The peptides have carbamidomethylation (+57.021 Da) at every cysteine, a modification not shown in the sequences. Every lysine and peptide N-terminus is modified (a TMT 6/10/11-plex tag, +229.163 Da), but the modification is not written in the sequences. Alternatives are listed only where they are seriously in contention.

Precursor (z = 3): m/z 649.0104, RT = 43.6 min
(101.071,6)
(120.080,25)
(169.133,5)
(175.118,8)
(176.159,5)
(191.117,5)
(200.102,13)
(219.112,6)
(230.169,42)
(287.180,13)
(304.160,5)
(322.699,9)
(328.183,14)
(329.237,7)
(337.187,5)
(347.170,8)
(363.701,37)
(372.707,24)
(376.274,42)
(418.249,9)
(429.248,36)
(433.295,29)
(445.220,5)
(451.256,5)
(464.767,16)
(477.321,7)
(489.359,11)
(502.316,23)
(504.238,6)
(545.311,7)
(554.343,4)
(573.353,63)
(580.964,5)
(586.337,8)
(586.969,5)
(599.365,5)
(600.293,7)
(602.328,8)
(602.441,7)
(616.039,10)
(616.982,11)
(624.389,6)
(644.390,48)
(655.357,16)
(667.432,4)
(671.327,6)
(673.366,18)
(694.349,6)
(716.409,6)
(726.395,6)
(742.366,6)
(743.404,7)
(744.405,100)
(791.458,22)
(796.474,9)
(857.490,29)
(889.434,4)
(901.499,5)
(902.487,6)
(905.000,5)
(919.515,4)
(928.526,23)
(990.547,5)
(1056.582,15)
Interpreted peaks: 101.071 [imm(Q)], 120.080 [imm(F)], 191.117 [internal FA-CO], 200.102 [internal AQ], 219.112 [internal FA], 230.169 [whole tag], 287.180 [y4-H3PO4 2+], 322.699 [y5-H3PO4 2+], 347.170 [internal AQF], 376.274 [y1], 418.249 [b2], 433.295 [y2], 445.220 [y6 2+], 502.316 [y3-H3PO4], 573.353 [y4-H3PO4], 586.337 [b4], 600.293 [y3], 644.390 [y5-H3PO4], 655.357 [b5-H2O], 671.327 [y4], 673.366 [b5], 716.409 [a6], 726.395 [b6-H2O], 742.366 [y5], 744.405 [b6], 791.458 [y6-H3PO4], 857.490 [b7], 889.434 [y6], 919.515 [y7-H3PO4], 928.526 [b8], 990.547 [y8-H3PO4], 1056.582 [b9]
Best candidate: STPASAIAQFAAS[Phospho]GK
Assignment confidence: 99%
PTMs: phosphorylation on S13
Molecular formula: C77[13C]8H140N19[15N]2O28P
Calculated monoisotopic mass: 1944.0123 Da
Precursor mass error: -1.5 ppm
Backbone bonds with an ion: 12 of 14
Measured neutral mass: 1944.009 Da

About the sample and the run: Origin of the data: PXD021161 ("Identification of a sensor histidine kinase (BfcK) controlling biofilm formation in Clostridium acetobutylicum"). Source organism: Clostridium acetobutylicum. Protease for the digest: trypsin. The instrument in this experiment was Q Exactive; ions were fragmented by HCD.